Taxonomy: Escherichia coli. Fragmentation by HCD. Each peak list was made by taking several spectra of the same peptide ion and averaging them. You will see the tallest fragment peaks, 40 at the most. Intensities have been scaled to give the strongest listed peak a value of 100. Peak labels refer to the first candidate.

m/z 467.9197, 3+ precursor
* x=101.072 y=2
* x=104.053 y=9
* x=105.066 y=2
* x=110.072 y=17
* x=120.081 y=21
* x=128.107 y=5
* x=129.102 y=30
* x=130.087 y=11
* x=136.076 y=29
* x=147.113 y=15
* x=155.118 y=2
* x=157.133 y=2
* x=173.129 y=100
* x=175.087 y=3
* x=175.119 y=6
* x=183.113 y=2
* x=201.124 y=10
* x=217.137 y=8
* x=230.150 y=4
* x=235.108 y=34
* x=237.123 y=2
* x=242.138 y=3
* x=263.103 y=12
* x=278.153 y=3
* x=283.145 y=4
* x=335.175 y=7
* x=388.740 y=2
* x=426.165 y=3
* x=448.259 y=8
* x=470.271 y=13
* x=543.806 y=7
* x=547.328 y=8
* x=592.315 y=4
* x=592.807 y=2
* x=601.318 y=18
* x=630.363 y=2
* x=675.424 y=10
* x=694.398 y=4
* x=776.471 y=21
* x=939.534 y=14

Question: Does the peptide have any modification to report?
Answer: Negative.

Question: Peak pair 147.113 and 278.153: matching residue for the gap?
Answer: The interval measures 131.040 and matches methionine (M), residue mass 131.040.

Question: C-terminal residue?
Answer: K, lysine.

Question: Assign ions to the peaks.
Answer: M immonium = 104.053, F immonium = 120.081, y1-H2O = 129.102, y1-NH3 = 130.087, Y immonium = 136.076, y1 = 147.113, a2 = 173.129, b2-H2O = 183.113, b2 = 201.124, internal TK = 230.150, internal DF-CO = 235.108, internal DF = 263.103, y2 = 278.153, y3 = 335.175, y7++ = 388.740, internal DFY = 426.165, y4 = 448.259, y8++ = 470.271, y9++ = 543.806, y5 = 547.328, y10-H2O++ = 592.315, y10-NH3++ = 592.807, y10++ = 601.318, y6 = 675.424, y7 = 776.471, y8 = 939.534

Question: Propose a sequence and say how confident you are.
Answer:
#1 SIDFYTKVLGMK	99%